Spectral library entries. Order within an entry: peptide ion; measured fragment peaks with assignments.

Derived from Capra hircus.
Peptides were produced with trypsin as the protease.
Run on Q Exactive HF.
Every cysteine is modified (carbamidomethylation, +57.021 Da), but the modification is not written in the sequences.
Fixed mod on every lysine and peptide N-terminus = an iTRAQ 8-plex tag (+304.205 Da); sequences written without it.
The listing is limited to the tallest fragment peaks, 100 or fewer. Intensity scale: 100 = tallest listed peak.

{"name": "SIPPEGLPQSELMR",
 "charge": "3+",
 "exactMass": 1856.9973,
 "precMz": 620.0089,
 "msms": [[101.071,16.5,"Imm-Q"],[102.055,24.3,"Imm-E"],[104.053,9.3,"Imm-M"],[110.071,74.3],[112.087,9.5,"Imm-R-NH3"],[126.055,9.8],[130.065,7.4],[133.043,8.5],[136.076,25.7],[139.086,20.2],[141.091,26.3],[141.104,11.5],[143.107,11.0],[145.100,25.1],[147.109,37.9],[149.116,15.3],[153.108,22.9],[157.097,8.2],[158.093,10.0,"y(1)-NH3"],[159.090,7.3],[159.104,17.7],[160.089,6.3],[163.097,8.3],[163.111,16.2],[165.118,6.8],[167.118,7.1],[169.133,6.6],[171.076,6.8],[171.266,6.2],[175.119,50.7,"y(1)"],[189.090,7.5],[195.113,18.4],[198.124,8.3],[199.108,13.3],[201.182,54.8],[203.184,38.2],[205.190,21.8],[211.144,7.5],[217.081,7.4],[219.193,40.8],[221.195,32.8],[223.201,22.0],[226.119,28.3],[227.103,15.0],[227.410,7.0],[227.434,11.5],[284.124,20.7,"internal PEG"],[289.134,5.9,"y(2)-NH3"],[301.695,9.3],[304.223,9.1],[305.206,26.3],[313.152,6.4,"internal PQS"],[320.172,8.0],[323.217,31.3],[324.155,12.3,"internal PPE"],[348.166,15.0],[362.231,11.4],[364.249,7.3,"a(1)"],[369.210,8.0],[374.229,51.4],[376.243,24.9],[377.253,12.3],[381.175,19.6,"internal PPEG"],[392.240,84.5,"b(1)"],[404.278,7.9],[418.291,13.5],[419.246,11.3,"y(3)"],[420.233,7.7],[430.722,6.4,"y(7)++"],[433.270,11.9],[442.190,7.7,"internal PQSE"],[451.314,22.8],[459.289,10.3],[460.286,18.4],[466.266,18.7],[475.306,6.6],[476.316,7.6],[477.328,31.1,"a(2)"],[487.314,41.0,"b(2)-H2O"],[500.280,15.5],[504.322,8.4],[505.325,95.8,"b(2)"],[528.292,7.5],[529.306,7.8],[548.286,6.9,"y(4)"],[555.280,8.5,"internal PQSEL"],[592.315,9.0],[600.339,6.0],[627.345,6.7],[635.314,40.4,"y(5)"],[745.362,6.0,"y(6)-H2O"],[746.351,13.2,"y(6)-NH3"],[763.382,28.1,"y(6)"],[843.403,9.9,"y(7)-NH3"],[860.429,100.0,"y(7)"],[885.490,16.8,"b(6)"],[966.497,7.5],[1030.532,13.6,"y(9)"],[1256.636,19.3,"y(11)"],[1257.597,6.6]]}
Confidence in the match: 90%